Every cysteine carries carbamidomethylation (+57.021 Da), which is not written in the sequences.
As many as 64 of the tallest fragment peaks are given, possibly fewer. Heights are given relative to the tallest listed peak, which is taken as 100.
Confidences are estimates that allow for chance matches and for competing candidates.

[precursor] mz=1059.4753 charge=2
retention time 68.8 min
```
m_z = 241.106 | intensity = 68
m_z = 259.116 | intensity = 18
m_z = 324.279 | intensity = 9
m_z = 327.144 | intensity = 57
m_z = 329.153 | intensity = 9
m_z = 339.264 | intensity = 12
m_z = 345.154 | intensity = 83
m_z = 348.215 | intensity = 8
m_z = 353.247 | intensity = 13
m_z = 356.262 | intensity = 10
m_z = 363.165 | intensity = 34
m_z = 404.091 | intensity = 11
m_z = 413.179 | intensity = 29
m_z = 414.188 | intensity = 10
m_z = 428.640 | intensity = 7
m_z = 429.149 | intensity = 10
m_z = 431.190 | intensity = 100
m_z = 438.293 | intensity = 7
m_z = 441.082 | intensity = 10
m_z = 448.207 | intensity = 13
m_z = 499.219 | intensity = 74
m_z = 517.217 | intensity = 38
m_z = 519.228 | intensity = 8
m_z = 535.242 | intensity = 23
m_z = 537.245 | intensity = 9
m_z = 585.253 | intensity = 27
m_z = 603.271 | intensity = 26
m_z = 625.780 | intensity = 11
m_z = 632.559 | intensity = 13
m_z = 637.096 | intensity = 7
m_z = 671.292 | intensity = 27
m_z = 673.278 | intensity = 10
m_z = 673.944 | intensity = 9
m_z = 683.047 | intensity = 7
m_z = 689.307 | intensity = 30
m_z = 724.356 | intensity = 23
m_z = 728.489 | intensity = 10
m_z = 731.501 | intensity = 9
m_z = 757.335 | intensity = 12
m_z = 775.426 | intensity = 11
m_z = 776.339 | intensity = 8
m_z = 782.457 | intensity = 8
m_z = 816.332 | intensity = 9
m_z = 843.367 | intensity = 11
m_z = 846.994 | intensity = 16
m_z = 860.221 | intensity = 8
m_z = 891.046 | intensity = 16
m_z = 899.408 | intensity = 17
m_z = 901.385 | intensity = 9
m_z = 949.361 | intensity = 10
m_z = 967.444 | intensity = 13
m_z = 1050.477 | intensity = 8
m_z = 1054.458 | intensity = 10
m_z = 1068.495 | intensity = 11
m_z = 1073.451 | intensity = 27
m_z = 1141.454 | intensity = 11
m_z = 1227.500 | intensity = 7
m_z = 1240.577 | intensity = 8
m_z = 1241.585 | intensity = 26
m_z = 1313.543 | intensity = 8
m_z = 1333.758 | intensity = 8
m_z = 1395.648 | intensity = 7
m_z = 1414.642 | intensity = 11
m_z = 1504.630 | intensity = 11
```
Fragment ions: 448.207 y4; 535.242 y5; 431.190 b4; 757.335 b6; 517.217 y5-H2O; 413.179 b4-H2O; 1050.477 prec-H2O 2+
Candidate: AMDIYYQYKIFM[+15.9949]SDDAK
Conf.: 90%
Competing matches: none
Modified residues: oxidation on M12 | Chemical formula: C96H140N20O30S2 | Theoretical neutral mass: 2116.9486 Da | Error: -5.9 ppm | Matched intensity: 19% | Bond coverage: 4 of 16 | Observed mass: 2116.936 Da | Order taken from the database: A1-I4, Q7-M12, D14-K17

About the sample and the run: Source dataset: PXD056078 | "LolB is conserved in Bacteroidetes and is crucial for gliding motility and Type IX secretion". The biological material was derived from Flavobacterium johnsoniae. Digestion enzyme: trypsin. Instrument used: timsTOF Pro.